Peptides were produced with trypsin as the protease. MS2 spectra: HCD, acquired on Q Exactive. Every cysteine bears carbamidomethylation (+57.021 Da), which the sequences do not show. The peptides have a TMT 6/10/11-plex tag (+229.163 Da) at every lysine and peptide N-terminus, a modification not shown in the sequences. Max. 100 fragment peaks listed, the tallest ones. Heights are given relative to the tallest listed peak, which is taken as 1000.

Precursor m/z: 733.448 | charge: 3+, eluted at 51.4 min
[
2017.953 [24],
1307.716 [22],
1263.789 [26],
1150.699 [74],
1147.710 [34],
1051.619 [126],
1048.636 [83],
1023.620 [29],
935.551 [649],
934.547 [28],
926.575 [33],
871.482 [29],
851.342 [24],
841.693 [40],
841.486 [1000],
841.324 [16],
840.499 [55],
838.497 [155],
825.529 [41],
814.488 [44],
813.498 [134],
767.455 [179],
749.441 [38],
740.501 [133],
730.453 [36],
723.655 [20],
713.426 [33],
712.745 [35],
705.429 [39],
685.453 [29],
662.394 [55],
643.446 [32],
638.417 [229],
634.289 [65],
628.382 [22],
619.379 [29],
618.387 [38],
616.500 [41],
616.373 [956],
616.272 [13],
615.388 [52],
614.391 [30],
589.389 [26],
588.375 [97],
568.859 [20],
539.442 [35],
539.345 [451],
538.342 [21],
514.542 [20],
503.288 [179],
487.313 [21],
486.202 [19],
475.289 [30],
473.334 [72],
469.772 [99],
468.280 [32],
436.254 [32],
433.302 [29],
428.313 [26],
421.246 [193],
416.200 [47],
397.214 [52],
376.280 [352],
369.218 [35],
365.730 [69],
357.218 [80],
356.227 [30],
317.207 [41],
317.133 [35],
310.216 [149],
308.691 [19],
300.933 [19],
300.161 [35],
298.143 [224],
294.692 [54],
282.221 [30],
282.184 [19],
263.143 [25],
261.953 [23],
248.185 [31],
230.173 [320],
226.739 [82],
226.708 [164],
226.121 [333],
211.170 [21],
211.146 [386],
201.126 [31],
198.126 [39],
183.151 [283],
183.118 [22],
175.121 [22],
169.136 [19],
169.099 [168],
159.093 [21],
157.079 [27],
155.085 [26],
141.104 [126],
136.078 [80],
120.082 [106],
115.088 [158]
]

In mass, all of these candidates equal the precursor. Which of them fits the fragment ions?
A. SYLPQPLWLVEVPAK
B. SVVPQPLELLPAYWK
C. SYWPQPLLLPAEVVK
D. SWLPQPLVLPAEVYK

D
Ion types: b and y; matched: 3 for A, 2 for B, 2 for C and 17 for D.

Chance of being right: 99%
Identified fragments: Imm-Y at 136.078 | internal PA-CO at 141.104 | Imm-W at 159.093 | internal PA at 169.099 | internal LP-CO at 183.151 | internal PQ-CO at 198.126 | internal LP at 211.146 | internal PQ at 226.121 | intact tag at 230.173 | internal VY at 263.143 | internal LPA at 282.184 | internal PAE at 298.143 | internal AEV at 300.161 | internal PLV at 310.216 | b1 at 317.207 | y1 at 376.280 | internal PAEV at 397.214 | internal LPQP at 436.254 | y6++ at 468.280 | a2 at 475.289 | b2 at 503.288 | y2 at 539.345 | a3 at 588.375 | b3 at 616.373 | y3 at 638.417 | b4 at 713.426 | y4-H2O at 749.441 | y4 at 767.455 | a5 at 813.498 | a5 M+1 at 814.488 | y5 at 838.497 | b5 at 841.486 | y6 at 935.551 | a7 at 1023.620 | y7 at 1048.636 | b7 at 1051.619 | y8 at 1147.710 | b8 at 1150.699 | b9 at 1263.789